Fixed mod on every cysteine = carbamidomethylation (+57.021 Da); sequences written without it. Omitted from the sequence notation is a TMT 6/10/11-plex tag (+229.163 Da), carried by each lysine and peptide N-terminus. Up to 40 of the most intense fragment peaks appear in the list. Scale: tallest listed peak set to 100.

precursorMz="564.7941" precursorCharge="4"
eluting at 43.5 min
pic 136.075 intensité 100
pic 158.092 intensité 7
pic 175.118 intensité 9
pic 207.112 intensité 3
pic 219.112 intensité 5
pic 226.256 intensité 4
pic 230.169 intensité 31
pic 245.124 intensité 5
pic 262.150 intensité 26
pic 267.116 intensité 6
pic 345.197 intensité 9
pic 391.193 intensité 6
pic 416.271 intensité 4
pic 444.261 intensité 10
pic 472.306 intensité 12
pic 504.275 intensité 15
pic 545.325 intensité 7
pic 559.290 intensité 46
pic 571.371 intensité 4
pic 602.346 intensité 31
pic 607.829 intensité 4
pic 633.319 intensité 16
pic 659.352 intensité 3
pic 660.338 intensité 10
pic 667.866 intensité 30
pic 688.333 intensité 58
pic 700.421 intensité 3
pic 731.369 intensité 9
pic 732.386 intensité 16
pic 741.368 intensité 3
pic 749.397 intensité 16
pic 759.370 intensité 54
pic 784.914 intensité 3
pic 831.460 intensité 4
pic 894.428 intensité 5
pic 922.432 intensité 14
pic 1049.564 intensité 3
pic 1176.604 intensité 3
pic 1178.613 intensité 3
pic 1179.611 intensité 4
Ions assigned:
y1 175.12
y2 262.15
y3 391.19
y4 504.28
y5 633.32
y6 732.39
y7++ 545.33
y8++ 602.35
y9++ 667.87
y10++ 749.40
y11++ 784.91
b1 345.20
b2 444.26
b3 559.29
b4 688.33
b5 759.37
b6 922.43
y1-NH3 158.09
y2-NH3 245.12
y9-NH3++ 659.35
a2 416.27
a4 660.34
a5 731.37
NK internal 472.31
NKV internal 571.37
NKVE internal 700.42
imm. Y 136.08
intact tag 230.17
Candidate peptides:
1. DVDEAYMNKVELESR: 99%
Formula: C91[13C]8H160N22[15N]2O33S
Theoretical neutral mass: 2255.1509 Da
Mass error: -1.6 ppm
Matched intensity: 92%
Protein's organism: Homo sapiens
Stretches of unproven order: none

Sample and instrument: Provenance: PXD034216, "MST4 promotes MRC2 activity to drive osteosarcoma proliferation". Sample source (organism): Homo sapiens. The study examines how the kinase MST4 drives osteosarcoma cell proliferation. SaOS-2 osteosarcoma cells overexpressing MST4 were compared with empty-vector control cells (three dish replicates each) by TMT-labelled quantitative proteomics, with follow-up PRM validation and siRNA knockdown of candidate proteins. Sample conditions: strain: SaOS-2; material: osteosarcoma cells; tmt mix: MST4 overexpression and empty vector control, three replicates each. Enzyme used for proteolysis: trypsin. The spectra come from Orbitrap Fusion, and fragmentation was by HCD.